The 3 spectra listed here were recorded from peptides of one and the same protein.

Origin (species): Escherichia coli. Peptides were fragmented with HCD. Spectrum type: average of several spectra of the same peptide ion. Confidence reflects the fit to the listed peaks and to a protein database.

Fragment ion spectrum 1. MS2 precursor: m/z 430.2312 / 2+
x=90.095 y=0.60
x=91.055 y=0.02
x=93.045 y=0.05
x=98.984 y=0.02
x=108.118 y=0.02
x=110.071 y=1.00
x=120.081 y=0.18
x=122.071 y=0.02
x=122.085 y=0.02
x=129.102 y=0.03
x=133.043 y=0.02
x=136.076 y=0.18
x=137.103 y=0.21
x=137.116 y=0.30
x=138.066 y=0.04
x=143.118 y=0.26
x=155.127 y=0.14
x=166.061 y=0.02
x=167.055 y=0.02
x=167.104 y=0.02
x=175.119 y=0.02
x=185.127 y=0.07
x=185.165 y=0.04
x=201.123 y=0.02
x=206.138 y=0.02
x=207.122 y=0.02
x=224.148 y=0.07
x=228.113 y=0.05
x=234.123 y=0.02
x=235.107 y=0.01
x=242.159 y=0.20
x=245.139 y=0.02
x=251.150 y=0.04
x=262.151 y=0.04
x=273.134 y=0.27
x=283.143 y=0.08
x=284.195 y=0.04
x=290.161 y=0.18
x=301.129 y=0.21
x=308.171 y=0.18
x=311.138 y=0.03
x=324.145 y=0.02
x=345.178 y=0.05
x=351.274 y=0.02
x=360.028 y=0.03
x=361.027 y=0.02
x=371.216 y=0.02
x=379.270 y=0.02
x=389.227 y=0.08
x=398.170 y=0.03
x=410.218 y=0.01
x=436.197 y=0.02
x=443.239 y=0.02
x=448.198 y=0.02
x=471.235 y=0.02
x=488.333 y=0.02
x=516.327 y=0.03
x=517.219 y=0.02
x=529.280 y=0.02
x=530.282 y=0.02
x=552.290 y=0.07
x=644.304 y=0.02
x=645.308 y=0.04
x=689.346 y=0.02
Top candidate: GLHYFSK(+8)
Reliability: 0.99
Ion assignments:
155.127	y1
242.159	y2
389.227	y3
552.290	y4
689.346	y5
345.178	y5²⁺
308.171	b3
471.235	b4
137.116	y1-H2O
224.148	y2-H2O
371.216	y3-H2O
290.161	b3-H2O
143.118	a2
443.239	a4
235.107	internal-FS
251.150	internal-LH
273.134	internal-HY-CO
283.143	internal-YF-CO
301.129	internal-HY
311.138	internal-YF
398.170	internal-YFS
448.198	internal-HYF
110.071	H immonium
120.081	F immonium
136.076	Y immonium

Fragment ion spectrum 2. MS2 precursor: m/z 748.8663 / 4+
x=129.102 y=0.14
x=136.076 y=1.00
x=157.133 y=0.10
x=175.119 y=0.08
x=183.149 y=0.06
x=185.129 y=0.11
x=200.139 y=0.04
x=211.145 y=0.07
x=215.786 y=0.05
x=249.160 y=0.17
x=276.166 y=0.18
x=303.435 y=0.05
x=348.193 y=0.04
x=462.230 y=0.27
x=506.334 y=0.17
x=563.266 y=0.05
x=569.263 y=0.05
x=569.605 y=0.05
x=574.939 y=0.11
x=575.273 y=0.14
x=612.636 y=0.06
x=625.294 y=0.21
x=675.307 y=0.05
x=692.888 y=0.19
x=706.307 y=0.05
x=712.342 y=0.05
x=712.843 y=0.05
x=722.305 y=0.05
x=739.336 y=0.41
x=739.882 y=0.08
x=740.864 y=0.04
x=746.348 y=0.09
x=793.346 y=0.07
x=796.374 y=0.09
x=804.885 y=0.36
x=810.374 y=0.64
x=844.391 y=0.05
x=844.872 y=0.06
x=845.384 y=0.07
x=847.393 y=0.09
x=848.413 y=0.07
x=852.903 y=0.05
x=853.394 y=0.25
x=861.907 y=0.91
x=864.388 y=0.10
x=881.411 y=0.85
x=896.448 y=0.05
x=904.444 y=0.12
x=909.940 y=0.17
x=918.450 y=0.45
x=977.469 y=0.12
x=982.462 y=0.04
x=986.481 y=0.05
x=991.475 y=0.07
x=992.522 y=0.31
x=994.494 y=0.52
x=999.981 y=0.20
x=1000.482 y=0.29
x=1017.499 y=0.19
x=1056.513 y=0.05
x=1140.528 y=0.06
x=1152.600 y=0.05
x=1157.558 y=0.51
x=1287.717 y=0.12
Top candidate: KAEQW(diox)ATGLKYDANNIYLAANYGETR
Reliability: 0.99
Ion assignments:
175.119	y1
276.166	y2
462.230	y4
625.294	y5
739.336	y6
810.374	y7
881.411	y8
994.494	y9
1157.558	y10
200.139	b2
675.307	b5
746.348	b6
847.393	b7
1017.499	b9
712.342	b12²⁺
804.885	b14²⁺
861.907	b15²⁺
574.939	b15³⁺
918.450	b16²⁺
612.636	b16³⁺
999.981	b17²⁺
1056.513	b18²⁺
722.305	y6-NH3
793.346	y7-NH3
864.388	y8-NH3
977.469	y9-NH3
1140.528	y10-NH3
740.864	y13-H2O²⁺
1000.482	b9-NH3
796.374	b14-NH3²⁺
852.903	b15-H2O²⁺
853.394	b15-NH3²⁺
909.940	b16-NH3²⁺
991.475	b17-NH3²⁺
157.133	internal-LA-CO
185.129	internal-LA
348.193	internal-YLA
136.076	Y immonium
575.273	b15³⁺ isotope
712.843	b12²⁺ isotope

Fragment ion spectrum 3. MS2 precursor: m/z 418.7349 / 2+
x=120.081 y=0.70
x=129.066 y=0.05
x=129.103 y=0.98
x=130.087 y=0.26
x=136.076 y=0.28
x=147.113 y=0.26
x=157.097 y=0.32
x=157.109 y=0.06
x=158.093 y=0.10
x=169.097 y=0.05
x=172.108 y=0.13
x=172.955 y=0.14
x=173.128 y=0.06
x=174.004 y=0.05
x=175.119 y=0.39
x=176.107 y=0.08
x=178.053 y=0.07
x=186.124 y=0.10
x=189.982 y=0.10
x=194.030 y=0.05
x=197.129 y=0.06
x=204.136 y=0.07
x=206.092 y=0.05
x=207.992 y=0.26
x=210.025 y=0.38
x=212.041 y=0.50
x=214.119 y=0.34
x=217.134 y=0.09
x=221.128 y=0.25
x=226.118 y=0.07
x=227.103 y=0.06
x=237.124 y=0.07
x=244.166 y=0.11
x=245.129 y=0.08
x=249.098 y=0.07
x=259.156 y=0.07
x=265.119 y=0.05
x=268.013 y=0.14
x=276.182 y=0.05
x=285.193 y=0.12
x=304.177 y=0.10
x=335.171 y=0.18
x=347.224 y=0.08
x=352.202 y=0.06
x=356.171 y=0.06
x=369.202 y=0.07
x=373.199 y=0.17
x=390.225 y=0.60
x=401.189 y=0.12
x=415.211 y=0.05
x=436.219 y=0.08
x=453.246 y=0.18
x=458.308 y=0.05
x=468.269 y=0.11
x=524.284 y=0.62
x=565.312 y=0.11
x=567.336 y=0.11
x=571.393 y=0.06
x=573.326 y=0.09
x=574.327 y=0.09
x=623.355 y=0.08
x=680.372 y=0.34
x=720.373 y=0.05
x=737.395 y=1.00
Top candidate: VGGVAT(me)YR
Reliability: 0.99
Ion assignments:
175.119	y1
453.246	y3
524.284	y4
623.355	y5
680.372	y6
737.395	y7
369.202	y7²⁺
157.097	b2
214.119	b3
157.109	y1-H2O
158.093	y1-NH3
436.219	y3-NH3
720.373	y7-NH3
129.103	a2
186.124	a3
136.076	Y immonium

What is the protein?
Outer membrane porin F (ompF, P02931).

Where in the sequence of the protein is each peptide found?
GLHYFSK (41-47), VGGVATYR (155-162), KAEQWATGLKYDANNIYLAANYGETR (232-257).

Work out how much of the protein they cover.
Together they cover 41 out of 362 residues (11%).